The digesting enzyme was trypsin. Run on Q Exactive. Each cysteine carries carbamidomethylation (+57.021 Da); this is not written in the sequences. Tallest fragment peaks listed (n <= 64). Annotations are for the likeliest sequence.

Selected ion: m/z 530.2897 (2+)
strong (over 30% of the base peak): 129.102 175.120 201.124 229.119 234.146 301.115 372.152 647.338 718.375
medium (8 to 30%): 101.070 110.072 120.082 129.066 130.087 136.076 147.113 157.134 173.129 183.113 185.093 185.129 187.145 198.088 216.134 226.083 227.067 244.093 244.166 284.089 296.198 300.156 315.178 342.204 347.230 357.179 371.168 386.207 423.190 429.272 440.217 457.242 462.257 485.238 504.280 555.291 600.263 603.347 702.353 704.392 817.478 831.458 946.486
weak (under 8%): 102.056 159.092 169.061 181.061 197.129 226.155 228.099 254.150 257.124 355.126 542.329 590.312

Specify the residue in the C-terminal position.
It is lysine (K).

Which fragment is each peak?
y1 +K	147.113
y2 +S	234.146
y3 +I	347.230
y4 +D	462.257
y5 +Q	590.312
y6 +G	647.338
y7 +A	718.375
y8 +L	831.458
y9 +D	946.486
b2 +ID	229.119
b3 +L	342.204
y1-H2O	129.102
y1-NH3	130.087
y2-H2O	216.134
a2	201.124
internal AG	129.066
internal LA-CO	157.134
internal LA	185.129
internal AGQ	257.124
internal DLA	300.156
internal GQD	301.115
internal AGQD	372.152
Imm-Q	101.070

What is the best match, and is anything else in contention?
{"IDLAGQDISK": "98%"}
Likely also present: QDITVTIDR, charge 2, m/z 530.79; its peaks: y1 175.120, b2 244.093, b3 357.179, y4 504.280, y5 603.347, y6 704.392, y7 817.478